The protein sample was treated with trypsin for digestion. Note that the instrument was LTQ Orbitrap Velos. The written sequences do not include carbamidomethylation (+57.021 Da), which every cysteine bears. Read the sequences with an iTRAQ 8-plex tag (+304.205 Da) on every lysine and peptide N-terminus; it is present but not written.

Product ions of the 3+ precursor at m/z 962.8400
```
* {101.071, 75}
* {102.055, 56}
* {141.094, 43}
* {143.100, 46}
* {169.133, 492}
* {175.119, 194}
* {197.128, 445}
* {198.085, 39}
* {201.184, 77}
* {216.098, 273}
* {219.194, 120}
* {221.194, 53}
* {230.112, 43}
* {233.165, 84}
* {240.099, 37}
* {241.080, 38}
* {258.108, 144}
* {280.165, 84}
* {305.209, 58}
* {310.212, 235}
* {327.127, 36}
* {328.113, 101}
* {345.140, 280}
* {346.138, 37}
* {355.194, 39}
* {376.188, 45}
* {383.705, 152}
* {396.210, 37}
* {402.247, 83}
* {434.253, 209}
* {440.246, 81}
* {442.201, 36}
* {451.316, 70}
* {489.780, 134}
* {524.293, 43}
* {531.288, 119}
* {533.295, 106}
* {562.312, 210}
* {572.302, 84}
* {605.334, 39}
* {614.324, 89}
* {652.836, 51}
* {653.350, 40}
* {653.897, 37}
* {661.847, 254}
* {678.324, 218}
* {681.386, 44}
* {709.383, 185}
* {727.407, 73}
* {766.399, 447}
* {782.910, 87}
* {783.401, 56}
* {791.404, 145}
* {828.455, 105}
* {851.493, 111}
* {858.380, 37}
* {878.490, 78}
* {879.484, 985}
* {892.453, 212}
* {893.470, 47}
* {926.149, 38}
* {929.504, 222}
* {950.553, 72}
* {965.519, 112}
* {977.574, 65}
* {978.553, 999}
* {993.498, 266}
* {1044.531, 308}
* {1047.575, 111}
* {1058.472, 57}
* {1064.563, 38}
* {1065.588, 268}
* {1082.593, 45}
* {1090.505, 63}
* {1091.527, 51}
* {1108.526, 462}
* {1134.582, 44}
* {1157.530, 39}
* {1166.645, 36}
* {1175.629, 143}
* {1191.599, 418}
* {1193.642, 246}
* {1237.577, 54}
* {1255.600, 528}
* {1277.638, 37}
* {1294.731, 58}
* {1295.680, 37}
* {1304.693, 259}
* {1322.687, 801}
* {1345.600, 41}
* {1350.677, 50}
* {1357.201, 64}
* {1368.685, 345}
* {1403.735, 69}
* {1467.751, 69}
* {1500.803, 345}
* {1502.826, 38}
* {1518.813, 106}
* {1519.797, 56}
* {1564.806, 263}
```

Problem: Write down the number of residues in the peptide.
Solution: Length: 22 residues.

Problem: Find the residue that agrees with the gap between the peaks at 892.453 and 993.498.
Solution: Observed difference: 101.045. Matching residue: threonine (T). Residue mass: 101.048.

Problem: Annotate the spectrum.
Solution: 175.119 -> y1 +R, 402.247 -> y3 +NI, 531.288 -> y4 +E, 678.324 -> y5 +M[Oxidation], 791.404 -> y6 +I, 396.210 -> y6++, 892.453 -> y7 +T, 993.498 -> y8 +T, 1108.526 -> y9 +D, 1255.600 -> y10 +F, 1368.685 -> y11 +L, 1467.751 -> y12 +V, 1564.806 -> y13 +P, 782.910 -> y13++, 434.253 -> b1 +E, 562.312 -> b2 +Q, 709.383 -> b3 +F, 766.399 -> b4 +G, 879.484 -> b5 +L, 978.553 -> b6 +V, 1065.588 -> b7 +S, 1193.642 -> b8 +Q, 1322.687 -> b9 +E, 1518.813 -> b11 +PV, 614.324 -> y5-CH4SO, 727.407 -> y6-CH4SO, 828.455 -> y7-CH4SO, 929.504 -> y8-CH4SO, 1044.531 -> y9-CH4SO, 1090.505 -> y9-H2O, 1191.599 -> y10-CH4SO, 1237.577 -> y10-H2O, 1350.677 -> y11-H2O, 1047.575 -> b7-H2O, 1175.629 -> b8-H2O, 1304.693 -> b9-H2O, 1500.803 -> b11-H2O, 681.386 -> a3, 851.493 -> a5, 169.133 -> PV-CO internal, 197.128 -> PV internal, 216.098 -> SQ internal, 230.112 -> QE-CO internal, 240.099 -> QE-H2O internal, 258.108 -> QE internal, 310.212 -> PVL internal, 327.127 -> SQE-H2O internal, 345.140 -> SQE internal, 376.188 -> LFD internal, 101.071 -> immonium Q, 102.055 -> immonium E

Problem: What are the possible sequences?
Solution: EQFGLVSQEPVLFDTTIM[Oxidation]ENIR
Estimated confidence: 99%
Other contenders: none in contention